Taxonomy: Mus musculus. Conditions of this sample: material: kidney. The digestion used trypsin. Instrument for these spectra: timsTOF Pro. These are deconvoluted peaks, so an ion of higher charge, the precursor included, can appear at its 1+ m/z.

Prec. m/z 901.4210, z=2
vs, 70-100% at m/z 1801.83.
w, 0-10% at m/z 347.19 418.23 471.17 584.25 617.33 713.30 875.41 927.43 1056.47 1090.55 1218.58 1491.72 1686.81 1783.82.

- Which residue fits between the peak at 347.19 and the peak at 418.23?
  Peak-to-peak difference 71.04; matches alanine (A), residue mass 71.04.

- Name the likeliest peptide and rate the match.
  * DPEEIEK(+86.04)EEQAAAEK (90%)

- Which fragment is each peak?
  347.19: y3+
418.23: y4+
617.33: y6+
875.41: y8+
1218.58: y10+
1686.81: y14+
471.17: b4+
584.25: b5+
713.30: b6+
927.43: b7+
1056.47: b8+
1801.83: parent+

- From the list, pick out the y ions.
  y3, y4, y6, y8, y10 and y14.

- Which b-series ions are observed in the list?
  b4, b5, b6, b7 and b8.

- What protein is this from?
  Small ribosomal subunit protein uS2 (Rpsa, P14206), residues 206 to 220.